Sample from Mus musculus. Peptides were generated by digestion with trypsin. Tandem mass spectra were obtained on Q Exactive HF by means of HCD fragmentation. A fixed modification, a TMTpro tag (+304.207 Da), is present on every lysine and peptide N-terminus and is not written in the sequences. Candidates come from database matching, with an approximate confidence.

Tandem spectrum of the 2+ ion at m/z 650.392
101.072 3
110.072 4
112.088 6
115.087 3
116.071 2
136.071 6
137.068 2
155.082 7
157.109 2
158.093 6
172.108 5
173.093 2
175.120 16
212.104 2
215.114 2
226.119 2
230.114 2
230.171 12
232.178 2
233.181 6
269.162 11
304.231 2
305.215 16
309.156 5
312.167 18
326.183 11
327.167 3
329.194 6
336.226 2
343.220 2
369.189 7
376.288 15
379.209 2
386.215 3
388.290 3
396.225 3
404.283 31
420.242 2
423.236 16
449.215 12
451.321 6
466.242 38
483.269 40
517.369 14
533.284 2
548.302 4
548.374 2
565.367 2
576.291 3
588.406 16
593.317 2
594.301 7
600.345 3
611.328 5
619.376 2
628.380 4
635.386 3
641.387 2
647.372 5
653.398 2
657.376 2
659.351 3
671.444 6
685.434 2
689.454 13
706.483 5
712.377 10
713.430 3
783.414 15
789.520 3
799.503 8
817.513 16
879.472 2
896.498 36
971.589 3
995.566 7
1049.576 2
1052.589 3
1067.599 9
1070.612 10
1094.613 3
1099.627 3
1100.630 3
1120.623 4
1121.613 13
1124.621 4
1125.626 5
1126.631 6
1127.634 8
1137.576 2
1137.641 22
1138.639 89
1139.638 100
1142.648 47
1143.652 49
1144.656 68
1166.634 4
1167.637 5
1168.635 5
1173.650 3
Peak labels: 175.120 y1 +R, 329.194 y3 +PG, 386.215 y4 +G, 483.269 y5 +P, 611.328 y6 +Q, 712.377 y7 +T, 783.414 y8 +A, 896.498 y9 +L, 404.283 b1 +V, 517.369 b2 +L, 588.406 b3 +A, 689.454 b4 +T, 817.513 b5 +Q, 971.589 b7 +PG, 157.109 y1-H2O, 158.093 y1-NH3, 215.114 y2-NH3, 312.167 y3-NH3, 369.189 y4-NH3, 466.242 y5-NH3, 594.301 y6-NH3, 879.472 y9-NH3, 671.444 b4-H2O, 799.503 b5-H2O, 376.288 a1, 789.520 a5, 641.387 precursor-H2O^2, 212.104 internal-GPG, 309.156 internal-PGPG, 327.167 internal-TQP, 101.072 Q immonium, 112.088 R-NH3 immonium, 305.215 tag ion
What it could be:
#1 VLATQPGPGR (confidence 99%)
Calculated monoisotopic mass: 1298.7631 Da
Share of listed intensity explained: 37%
Protein: RRP12-like protein (Rrp12, Q6P5B0)
Position in protein: 1128-1137
Organism: Mus musculus
Observed mass: 1298.769 Da
Order taken from the database: P8-G9